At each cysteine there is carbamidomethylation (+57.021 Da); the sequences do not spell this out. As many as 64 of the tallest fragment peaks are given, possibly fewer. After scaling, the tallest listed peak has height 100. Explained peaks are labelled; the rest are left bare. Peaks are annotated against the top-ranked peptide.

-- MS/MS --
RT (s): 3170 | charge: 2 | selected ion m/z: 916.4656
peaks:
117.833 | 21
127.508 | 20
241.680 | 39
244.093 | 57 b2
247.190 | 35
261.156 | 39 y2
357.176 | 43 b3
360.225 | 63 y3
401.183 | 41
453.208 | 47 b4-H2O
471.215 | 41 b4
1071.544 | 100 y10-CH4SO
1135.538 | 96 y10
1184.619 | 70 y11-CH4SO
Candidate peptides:
1. ENINLLTDGM[Oxidation]QQVVNK | very likely
PTMs: oxidation on M10
Formula: C76H130N22O28S
Calculated monoisotopic mass: 1830.9146 Da
Bonds covered: 6 of 15
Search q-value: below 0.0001
Measured neutral mass: 1830.917 Da
Stretches of unproven order: E1-N2, T7-V13, N15-K16

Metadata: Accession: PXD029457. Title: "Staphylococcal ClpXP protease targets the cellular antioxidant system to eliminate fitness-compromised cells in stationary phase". Species of origin: Staphylococcus aureus. Digest: trypsin. Measurements were performed with Orbitrap Fusion Lumos as the instrument.